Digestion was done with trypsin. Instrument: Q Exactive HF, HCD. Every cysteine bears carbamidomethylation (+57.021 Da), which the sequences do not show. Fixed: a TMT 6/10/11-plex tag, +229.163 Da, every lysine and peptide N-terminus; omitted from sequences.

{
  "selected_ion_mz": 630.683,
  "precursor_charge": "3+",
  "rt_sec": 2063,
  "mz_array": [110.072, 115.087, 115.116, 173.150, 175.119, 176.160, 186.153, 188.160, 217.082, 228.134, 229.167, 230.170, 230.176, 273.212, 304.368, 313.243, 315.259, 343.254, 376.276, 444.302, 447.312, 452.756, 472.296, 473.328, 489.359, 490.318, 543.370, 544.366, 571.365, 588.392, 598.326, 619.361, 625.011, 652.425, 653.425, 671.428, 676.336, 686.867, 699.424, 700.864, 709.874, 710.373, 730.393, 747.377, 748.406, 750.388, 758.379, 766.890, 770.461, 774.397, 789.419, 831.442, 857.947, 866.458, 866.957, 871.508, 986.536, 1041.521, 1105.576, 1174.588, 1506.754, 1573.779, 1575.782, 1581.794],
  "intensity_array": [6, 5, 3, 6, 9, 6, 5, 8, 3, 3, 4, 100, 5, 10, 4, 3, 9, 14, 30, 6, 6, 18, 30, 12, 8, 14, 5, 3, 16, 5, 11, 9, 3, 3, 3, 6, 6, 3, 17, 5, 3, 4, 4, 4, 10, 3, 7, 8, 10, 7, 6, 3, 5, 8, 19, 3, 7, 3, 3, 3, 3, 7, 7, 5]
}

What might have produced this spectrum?
LEVQATDREENK
Confidence: confident

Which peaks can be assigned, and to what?
y1 = 376.276; y2 = 490.318; y3 = 619.361; y4 = 748.406; y5^2 = 452.756; y10^2 = 709.874; y11^2 = 774.397; b1 = 343.254; b2 = 472.296; b3 = 571.365; b4 = 699.424; b5 = 770.461; b6 = 871.508; b7 = 986.536; b10^2 = 700.864; y4-H2O = 730.393; y8-NH3 = 1174.588; a1 = 315.259; a2 = 444.302; a3 = 543.370; a4 = 671.428; parent-NH3^3 = 625.011; whole tag = 230.170; y10^2+i = 710.373

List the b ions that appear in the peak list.
b1, b2, b3, b4, b5, b6, b7 and b10.

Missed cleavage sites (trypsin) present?
The missed-cleavage count is 1, with no cut after R8.

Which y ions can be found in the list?
y1, y2, y3, y4, y5, y10 and y11.

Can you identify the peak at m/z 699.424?
The peak at m/z 699.424 is b4: the first 4 residues (LEVQ), charge 1+.